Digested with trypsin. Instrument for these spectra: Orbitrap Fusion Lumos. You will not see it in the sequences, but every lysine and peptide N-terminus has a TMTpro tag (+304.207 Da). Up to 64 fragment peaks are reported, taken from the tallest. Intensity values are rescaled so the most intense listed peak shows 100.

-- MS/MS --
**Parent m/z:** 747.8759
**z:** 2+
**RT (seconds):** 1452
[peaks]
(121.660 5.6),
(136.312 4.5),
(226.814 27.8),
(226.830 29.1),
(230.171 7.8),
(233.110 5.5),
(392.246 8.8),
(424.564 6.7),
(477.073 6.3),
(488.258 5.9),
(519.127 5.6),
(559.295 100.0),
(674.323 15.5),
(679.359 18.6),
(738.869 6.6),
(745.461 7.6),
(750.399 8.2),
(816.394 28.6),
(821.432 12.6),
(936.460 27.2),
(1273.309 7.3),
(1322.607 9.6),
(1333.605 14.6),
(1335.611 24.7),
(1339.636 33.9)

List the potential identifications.
* SATDAAN(deam)AAQNR, 99%

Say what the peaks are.
488.258 = y4; 559.295 = y5 +A; 674.323 = y6 +N(deam); 816.394 = y8 +AA; 392.246 = b1 +S; 679.359 = b4 +ATD; 750.399 = b5 +A; 821.432 = b6 +A; 936.460 = b7 +N(deam); 738.869 = parent-H2O²⁺